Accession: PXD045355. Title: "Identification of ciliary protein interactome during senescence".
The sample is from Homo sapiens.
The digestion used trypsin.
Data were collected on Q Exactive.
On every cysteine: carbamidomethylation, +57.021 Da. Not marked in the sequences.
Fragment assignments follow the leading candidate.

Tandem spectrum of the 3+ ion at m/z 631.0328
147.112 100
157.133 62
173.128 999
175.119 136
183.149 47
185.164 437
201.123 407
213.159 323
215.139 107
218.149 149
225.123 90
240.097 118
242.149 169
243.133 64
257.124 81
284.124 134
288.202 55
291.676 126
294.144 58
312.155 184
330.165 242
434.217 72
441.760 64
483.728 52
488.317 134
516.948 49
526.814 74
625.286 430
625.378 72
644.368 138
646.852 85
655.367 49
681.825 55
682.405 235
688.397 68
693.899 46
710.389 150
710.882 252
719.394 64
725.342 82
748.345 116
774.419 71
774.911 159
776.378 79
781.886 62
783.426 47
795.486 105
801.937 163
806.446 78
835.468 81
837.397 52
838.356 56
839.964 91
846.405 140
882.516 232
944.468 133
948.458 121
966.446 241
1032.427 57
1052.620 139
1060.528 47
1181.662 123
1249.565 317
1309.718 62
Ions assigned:
m/z 175.119: y1 +R
m/z 288.202: y2 +L
m/z 488.317: y4 +SI
m/z 625.378: y5 +H
m/z 682.405: y6 +G
m/z 795.486: y7 +L
m/z 882.516: y8 +S
m/z 441.760: y8++
m/z 1052.620: y10 +GL
m/z 526.814: y10++
m/z 1181.662: y11 +E
m/z 1309.718: y12 +Q
m/z 655.367: y12++
m/z 719.394: y13++ +Q
m/z 783.426: y14++ +Q
m/z 839.964: y15++ +L
m/z 213.159: b2 +LV
m/z 646.852: y12-NH3++
m/z 710.389: y13-H2O++
m/z 710.882: y13-NH3++
m/z 774.419: y14-H2O++
m/z 774.911: y14-NH3++
m/z 185.164: a2
Putative peptide: LVLQQQEGLSLGHSILR, probability 99%
Modifications: none
Chemical formula: C83H143N25O25
Precursor mass error: +4.2 ppm
From protein: Rho guanine nucleotide exchange factor 28 (ARHGEF28, Q8N1W1)
Residues: 1402-1418
Protein's organism: Homo sapiens
Observed mass: 1890.077 Da
Residues the ladder does not order: L1-V2, G8-L9, S14-I15